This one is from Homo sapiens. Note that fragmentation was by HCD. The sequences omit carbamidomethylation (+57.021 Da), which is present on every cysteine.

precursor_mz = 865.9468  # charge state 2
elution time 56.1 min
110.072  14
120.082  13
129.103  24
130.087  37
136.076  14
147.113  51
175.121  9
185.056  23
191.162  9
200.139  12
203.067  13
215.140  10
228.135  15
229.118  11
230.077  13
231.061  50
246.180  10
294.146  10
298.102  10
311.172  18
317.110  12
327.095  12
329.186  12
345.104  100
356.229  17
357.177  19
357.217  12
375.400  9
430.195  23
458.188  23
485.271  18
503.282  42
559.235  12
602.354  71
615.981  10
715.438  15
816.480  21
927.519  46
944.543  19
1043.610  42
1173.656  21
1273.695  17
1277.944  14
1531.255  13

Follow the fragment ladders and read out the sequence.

From precursor m/z 865.9468 and charge 2+, the neutral mass comes to 1729.879 Da.

y ladder, read from the C-terminal end, beginning with water plus a proton (19.018):
y1 147.113: +128.095 = K
y2 246.180: +99.067 = V
y4 503.282: +257.102 = perhaps A + W, or C(+57.02) + P, or E + Q (order unknown)
y5 602.354: +99.072 = V
y6 715.438: +113.084 = L/I
y7 816.480: +101.042 = T
y8 944.543: +128.063 = Q
y9 1043.610: +99.067 = V
y11 1273.695: +230.085 = perhaps E + T (order unknown)
What is left from the last y ion to MH+: 457.19 = an open gap

For the b series, read from the N-terminus and start from a proton (1.007):
b2 231.061: +230.054 = a gap consistent with D + D
b3 345.104: +114.043 = N
b4 458.188: +113.084 = L/I
b5 559.235: +101.047 = T

b 559.235 plus y 1043.610 differs from the neutral mass plus two protons by 129.05 = E

Reading, N- to C-terminus: [gap 230.054]NLTEVQTLV[gap 257.102]VK (unresolved stretches are given as masses). I and L are not distinguished.

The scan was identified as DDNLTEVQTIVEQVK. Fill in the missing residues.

230.054 Da is DD, whose residues add up to 230.054.
257.102 Da is EQ, whose residues add up to 257.101.
The peptide's calculated mass is 1729.873 Da.

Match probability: 0.99
What each peak is: 129.103 = y1-H2O; 130.087 = y1-NH3; 147.113 = y1; 200.139 = int. NL-CO; 203.067 = a2; 215.140 = int. LT; 228.135 = int. NL; 229.118 = int. EV; 230.077 = int. DN; 231.061 = b2; 246.180 = y2; 317.110 = a3; 327.095 = b3-H2O; 345.104 = b3; 356.229 = y3-H2O; 357.177 = int. EVQ; 357.217 = y3-NH3; 430.195 = a4; 458.188 = b4; 485.271 = y4-H2O; 503.282 = y4; 559.235 = b5; 602.354 = y5; 715.438 = y6; 816.480 = y7; 927.519 = y8-NH3; 944.543 = y8; 1043.610 = y9; 1273.695 = y11